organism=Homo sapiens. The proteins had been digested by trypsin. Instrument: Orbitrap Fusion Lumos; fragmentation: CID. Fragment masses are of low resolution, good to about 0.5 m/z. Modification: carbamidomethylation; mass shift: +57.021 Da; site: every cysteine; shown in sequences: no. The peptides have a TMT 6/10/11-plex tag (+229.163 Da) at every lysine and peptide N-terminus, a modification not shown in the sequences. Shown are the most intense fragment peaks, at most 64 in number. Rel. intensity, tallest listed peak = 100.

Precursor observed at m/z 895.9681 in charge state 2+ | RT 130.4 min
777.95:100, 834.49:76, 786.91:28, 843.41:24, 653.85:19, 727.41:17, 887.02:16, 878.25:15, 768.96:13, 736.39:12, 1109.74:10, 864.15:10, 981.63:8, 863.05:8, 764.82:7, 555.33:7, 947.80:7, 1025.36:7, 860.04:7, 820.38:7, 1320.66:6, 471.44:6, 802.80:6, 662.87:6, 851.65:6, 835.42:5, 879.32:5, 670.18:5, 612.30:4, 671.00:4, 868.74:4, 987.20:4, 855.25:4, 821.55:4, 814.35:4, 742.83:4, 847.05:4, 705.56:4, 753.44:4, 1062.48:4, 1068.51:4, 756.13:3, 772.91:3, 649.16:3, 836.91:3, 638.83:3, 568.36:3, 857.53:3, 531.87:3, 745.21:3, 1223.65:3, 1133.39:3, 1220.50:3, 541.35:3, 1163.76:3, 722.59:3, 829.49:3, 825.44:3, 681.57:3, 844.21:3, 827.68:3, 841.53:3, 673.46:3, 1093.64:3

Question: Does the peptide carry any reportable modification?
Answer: No modifications to list.

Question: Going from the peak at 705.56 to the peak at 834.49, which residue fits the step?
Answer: The interval measures 128.93 and matches glutamate (E), residue mass 129.04.

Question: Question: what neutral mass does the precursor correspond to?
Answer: The neutral mass is 1789.922 Da, from (m/z − 1.00728) × 2.

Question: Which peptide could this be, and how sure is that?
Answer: LQPHEFQGGTFTIS (99%)

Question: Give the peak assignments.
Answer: 777.95 -> b12-H2O²⁺, 834.49 -> b5, 786.91 -> b12²⁺, 727.41 -> b11-H2O²⁺, 887.02 -> p-H2O²⁺, 736.39 -> b11²⁺, 1109.74 -> b7, 981.63 -> b6, 1320.66 -> y12, 471.44 -> b2, 835.42 -> b5+i, 705.56 -> b4, 1068.51 -> y10-H2O

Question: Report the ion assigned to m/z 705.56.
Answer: That's b4 at m/z 705.56, in other words the first 4 residues (LQPH), charge 1+.